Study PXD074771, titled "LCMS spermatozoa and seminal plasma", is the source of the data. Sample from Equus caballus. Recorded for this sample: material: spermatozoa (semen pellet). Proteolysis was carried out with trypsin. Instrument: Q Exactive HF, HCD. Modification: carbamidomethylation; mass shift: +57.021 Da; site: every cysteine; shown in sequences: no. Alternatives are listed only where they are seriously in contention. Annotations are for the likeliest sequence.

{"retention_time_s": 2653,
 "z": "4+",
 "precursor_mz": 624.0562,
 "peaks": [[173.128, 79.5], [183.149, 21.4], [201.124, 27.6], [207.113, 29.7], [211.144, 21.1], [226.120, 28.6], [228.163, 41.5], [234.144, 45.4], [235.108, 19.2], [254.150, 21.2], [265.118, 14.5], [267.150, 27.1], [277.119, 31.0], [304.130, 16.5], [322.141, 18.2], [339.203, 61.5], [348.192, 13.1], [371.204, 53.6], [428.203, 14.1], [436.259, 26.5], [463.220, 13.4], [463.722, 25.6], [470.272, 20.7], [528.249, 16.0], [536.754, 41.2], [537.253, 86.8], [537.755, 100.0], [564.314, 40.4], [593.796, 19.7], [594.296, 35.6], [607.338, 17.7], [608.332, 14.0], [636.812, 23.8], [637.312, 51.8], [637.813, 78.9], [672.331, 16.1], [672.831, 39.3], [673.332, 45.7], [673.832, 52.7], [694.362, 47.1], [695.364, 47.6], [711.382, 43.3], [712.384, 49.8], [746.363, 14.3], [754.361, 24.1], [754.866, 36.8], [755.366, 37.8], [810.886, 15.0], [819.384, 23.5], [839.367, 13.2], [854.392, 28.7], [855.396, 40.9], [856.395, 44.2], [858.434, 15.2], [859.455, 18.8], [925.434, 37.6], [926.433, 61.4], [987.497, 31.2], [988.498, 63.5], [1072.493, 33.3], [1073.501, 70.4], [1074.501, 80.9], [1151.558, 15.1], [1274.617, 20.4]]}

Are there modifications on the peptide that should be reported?
No, nothing to report.

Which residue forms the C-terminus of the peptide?
Lysine, i.e. K.

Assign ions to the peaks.
339.20 int. PLQ | 371.20 y3 | 694.36 y6 | 234.14 y2 | 711.38 b7 | 536.75 y9^2 | 564.31 b6 | 925.43 y8 | 1072.49 y9 | 987.50 b9 | 854.39 y7 | 226.12 b3 | 436.26 b5 | 636.81 y11^2 | 470.27 y4 | 322.14 int. YAS | 607.34 y5 | 304.13 int. YAS-H2O | 672.33 y12^2 | 528.25 y9-NH3^2 | 463.22 y8^2 | 348.19 int. SIF

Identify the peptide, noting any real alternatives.
GPAPLQFFEYASIFACSHVHSK
Reliability: 99%
Alternative assignments: n/a

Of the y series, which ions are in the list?
y2, y3, y4, y5, y6, y7, y8, y9, y11 and y12.

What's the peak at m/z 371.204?
The peak at m/z 371.204 is the ion y3, which here means the last 3 residues (HSK), charge 1+.